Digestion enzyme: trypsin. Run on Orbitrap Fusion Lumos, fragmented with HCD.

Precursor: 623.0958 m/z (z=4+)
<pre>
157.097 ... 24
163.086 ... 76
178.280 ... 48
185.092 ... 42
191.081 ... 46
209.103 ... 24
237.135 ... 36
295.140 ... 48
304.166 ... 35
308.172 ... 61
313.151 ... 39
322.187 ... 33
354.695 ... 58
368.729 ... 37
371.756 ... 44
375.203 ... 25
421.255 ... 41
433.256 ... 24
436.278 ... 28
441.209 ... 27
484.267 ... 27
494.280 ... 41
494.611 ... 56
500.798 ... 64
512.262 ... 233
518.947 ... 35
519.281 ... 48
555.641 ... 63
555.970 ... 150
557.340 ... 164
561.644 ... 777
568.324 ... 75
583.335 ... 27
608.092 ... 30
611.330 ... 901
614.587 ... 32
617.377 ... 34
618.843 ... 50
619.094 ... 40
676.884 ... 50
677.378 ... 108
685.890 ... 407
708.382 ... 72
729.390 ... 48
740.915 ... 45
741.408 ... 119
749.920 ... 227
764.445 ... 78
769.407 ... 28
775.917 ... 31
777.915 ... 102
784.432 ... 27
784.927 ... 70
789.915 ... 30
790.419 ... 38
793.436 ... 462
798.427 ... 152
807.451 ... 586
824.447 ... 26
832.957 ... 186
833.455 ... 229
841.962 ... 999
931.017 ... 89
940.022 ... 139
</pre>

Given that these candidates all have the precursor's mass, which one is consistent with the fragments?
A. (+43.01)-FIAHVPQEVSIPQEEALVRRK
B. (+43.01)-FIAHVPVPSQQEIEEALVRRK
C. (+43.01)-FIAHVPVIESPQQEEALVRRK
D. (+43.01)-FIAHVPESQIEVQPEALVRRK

Answer: B ((+43.01)-FIAHVPVPSQQEIEEALVRRK). Looking at matched b and y ions, we get 11 for A, 18 for B, 15 for C and 10 for D.

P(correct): 0.85
Ions assigned:
- internal PS-CO, 157.097
- a1, 163.086
- internal PS, 185.092
- b1, 191.081
- internal AH, 209.103
- internal HV, 237.135
- internal PSQ-H2O, 295.140
- b2, 304.166
- internal AHV, 308.172
- internal PSQ, 313.151
- internal IAH, 322.187
- b6++, 354.695
- y6++, 371.756
- b3, 375.203
- internal IAHV, 421.255
- internal HVPV, 433.256
- y7++, 436.278
- internal PSQQ, 441.209
- a4, 484.267
- y8++, 500.798
- b4, 512.262
- y9++, 557.340
- y14+++, 561.644
- a5, 583.335
- b5, 611.330
- p-NH3++++, 618.843
- p-NH3++++ isotope, 619.094
- y11-H2O++, 676.884
- y11-NH3++, 677.378
- y11++, 685.890
- b6, 708.382
- y12-H2O++, 740.915
- y12-NH3++, 741.408
- y12++, 749.920
- y13-H2O++, 784.432
- y13-NH3++, 784.927
- y13++, 793.436
- b7, 807.451
- y14-H2O++, 832.957
- y14-NH3++, 833.455
- y14++, 841.962
- y16-H2O++, 931.017
- y16++, 940.022